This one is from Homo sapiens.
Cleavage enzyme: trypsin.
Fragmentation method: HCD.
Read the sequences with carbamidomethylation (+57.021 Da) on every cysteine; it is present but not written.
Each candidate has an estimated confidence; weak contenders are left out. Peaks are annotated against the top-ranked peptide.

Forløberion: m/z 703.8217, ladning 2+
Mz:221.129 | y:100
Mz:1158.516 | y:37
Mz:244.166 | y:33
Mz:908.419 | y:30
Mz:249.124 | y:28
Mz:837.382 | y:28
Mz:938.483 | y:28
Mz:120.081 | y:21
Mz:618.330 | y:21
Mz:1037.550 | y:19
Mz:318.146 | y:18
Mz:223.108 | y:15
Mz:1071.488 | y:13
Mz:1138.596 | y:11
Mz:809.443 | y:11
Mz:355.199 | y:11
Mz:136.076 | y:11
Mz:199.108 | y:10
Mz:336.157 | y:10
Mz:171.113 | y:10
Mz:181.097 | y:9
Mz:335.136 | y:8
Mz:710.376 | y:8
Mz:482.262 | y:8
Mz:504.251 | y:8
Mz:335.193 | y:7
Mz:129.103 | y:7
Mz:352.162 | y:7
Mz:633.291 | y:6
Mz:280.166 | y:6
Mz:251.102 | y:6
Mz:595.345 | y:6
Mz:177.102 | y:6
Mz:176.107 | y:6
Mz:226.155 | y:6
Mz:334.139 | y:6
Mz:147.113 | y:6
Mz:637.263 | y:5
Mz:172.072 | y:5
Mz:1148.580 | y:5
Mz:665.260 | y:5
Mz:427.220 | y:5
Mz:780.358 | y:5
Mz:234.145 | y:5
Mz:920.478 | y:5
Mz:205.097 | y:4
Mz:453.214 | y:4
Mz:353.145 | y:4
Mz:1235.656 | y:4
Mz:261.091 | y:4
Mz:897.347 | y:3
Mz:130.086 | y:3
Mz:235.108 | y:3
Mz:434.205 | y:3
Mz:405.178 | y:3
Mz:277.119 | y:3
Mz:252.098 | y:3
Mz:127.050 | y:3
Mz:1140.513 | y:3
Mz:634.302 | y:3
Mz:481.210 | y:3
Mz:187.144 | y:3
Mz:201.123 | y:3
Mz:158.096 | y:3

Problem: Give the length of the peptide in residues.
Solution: A total of 12 residues.

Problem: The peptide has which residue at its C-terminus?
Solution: Lysine [K].

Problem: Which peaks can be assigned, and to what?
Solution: 147.113 -> y1; 244.166 -> y2; 504.251 -> y4; 633.291 -> y5; 780.358 -> y6; 837.382 -> y7; 908.419 -> y8; 1071.488 -> y9; 1158.516 -> y10; 249.124 -> b2; 336.157 -> b3; 129.103 -> y1-18; 130.086 -> y1-17; 226.155 -> y2-18; 355.199 -> y3-18; 1140.513 -> y10-18; 318.146 -> b3-18; 481.210 -> b4-18; 221.129 -> a2; 177.102 -> int(GF-28); 205.097 -> int(GF); 223.108 -> int(SY-28); 235.108 -> int(FS); 251.102 -> int(SY); 261.091 -> int(EM); 277.119 -> int(FE); 334.139 -> int(GFE); 405.178 -> int(AGFE); 120.081 -> immonium F; 136.076 -> immonium Y

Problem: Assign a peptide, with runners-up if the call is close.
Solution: TFSYAGFEMQ[Deamidated]PK
Estimated confidence: secure, 99%
Runners-up: none close

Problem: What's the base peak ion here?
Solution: m/z 221.129 is a2: the first 2 residues (TF), charge 1+, minus CO.

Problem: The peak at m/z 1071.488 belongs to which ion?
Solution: m/z 1071.488 is due to y9, that is, the last 9 residues (YAGFEMQPK), charge 1+.

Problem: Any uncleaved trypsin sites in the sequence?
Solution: No.